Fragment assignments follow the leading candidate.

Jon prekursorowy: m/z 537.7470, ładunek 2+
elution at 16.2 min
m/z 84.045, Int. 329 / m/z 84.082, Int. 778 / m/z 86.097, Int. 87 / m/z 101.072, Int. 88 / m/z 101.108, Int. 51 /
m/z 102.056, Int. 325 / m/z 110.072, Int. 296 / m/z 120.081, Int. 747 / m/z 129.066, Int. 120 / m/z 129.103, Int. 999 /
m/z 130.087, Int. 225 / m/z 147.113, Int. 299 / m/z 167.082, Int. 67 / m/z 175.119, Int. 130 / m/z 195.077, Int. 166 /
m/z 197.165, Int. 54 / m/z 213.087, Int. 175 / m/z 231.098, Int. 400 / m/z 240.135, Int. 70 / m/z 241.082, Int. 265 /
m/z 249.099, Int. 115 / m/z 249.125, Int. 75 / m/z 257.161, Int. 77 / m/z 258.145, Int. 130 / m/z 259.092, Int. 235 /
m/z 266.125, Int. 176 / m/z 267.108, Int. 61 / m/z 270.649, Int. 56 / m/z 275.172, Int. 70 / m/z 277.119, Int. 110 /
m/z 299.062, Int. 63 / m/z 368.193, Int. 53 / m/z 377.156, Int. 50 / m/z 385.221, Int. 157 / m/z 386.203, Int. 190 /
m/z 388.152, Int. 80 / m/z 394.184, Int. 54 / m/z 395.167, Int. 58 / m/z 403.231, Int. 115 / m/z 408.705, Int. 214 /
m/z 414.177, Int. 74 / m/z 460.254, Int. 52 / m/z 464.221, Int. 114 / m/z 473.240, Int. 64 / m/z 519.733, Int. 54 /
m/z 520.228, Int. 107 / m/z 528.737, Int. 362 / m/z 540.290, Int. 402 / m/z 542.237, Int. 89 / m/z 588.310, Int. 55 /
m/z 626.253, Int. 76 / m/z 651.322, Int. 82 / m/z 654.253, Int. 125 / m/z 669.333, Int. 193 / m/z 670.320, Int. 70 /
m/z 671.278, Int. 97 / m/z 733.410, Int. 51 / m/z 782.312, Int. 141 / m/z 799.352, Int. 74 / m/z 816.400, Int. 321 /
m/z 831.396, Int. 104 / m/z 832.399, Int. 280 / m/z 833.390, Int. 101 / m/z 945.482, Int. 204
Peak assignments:
mz,ion
129.103,y1-H2O
84.082,K-NH3 immonium
120.081,F immonium
540.290,y4
231.098,a2
528.737,precursor-H2O^2
84.045,E-H2O immonium
102.056,a1
816.400,y6
147.113,y1
110.072,H immonium
241.082,b2-H2O
259.092,b2
130.087,y1-NH3
408.705,y6^2
669.333,y5
386.203,y3-NH3
266.125,internal HQ
385.221,y3-H2O
782.312,b6-H2O
258.145,y2-NH3
654.253,b5-H2O
249.099,internal EH-H2O
403.231,y3
464.221,y7-H2O^2
277.119,internal EF
542.237,internal FEHQ
101.072,Q immonium
651.322,y5-H2O
388.152,b3-H2O
257.161,y2-H2O
249.125,internal EF-CO
414.177,internal FEH
275.172,y2
267.108,internal EH
395.167,internal EHQ
270.649,y4^2
394.184,internal HQQ
101.108,K immonium
377.156,internal EHQ-H2O
Proposed peptides:
1. EEFEHQQK - 99%
Formula: C46H67N13O17
Precursor mass error: +1.5 ppm
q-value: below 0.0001
Protein's organism: Mus musculus
Order not fixed by the main ion series: none

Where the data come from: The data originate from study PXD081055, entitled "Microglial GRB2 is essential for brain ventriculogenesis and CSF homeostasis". Source species: Mus musculus. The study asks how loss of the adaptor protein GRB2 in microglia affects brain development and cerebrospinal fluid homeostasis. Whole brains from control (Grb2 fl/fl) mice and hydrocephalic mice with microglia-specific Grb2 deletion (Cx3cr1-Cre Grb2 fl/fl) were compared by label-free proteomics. Conditions of this sample: material: whole brain; genotype: wild type (Grb2 fl/fl control). Protein cleavage by trypsin. Spectra were acquired by HCD fragmentation; the instrument was Q Exactive Plus.